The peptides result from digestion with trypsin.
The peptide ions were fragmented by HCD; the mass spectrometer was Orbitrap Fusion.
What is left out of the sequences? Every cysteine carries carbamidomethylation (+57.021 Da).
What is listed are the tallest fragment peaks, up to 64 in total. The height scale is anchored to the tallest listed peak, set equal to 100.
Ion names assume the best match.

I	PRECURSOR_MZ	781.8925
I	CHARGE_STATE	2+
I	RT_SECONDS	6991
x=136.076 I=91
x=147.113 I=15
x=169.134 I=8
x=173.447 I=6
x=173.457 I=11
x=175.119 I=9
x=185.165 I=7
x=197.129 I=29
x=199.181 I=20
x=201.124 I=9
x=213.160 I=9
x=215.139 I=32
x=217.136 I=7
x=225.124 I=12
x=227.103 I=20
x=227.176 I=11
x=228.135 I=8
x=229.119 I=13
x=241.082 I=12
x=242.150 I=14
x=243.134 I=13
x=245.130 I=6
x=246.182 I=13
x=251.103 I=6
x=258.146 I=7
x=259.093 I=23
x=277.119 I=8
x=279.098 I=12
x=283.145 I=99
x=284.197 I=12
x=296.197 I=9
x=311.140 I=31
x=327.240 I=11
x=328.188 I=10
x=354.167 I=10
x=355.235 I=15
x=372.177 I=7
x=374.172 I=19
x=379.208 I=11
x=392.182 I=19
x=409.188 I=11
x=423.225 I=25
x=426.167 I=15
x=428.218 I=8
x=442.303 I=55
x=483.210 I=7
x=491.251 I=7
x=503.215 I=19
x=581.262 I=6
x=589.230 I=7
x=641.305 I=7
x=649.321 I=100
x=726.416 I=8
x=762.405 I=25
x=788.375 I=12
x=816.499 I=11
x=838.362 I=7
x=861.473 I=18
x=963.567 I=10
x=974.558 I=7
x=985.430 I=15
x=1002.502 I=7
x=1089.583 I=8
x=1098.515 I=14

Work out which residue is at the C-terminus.
Lysine [K].

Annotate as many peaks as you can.
imm(Y): 136.08
y1: 147.11
y2-H2O: 258.15
a2: 283.15
b2: 311.14
int. DIV: 328.19
int. PEF: 374.17
int. YDI: 392.18
y3: 423.23
int. FYD: 426.17
int. YDIV: 491.25
int. PEFE: 503.22
b4: 589.23
y5: 649.32
y6: 762.41
y7: 861.47
y8: 974.56
y9: 1089.58

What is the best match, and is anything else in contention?
1) YFYDIVLPEFEK (prob. 99%)
Another precursor seems to contribute: ELEEVFFNIPVVK [z=2] - b2 243.13, y2 246.18, b3 372.18, y4 442.30, y7 816.50, y8 963.57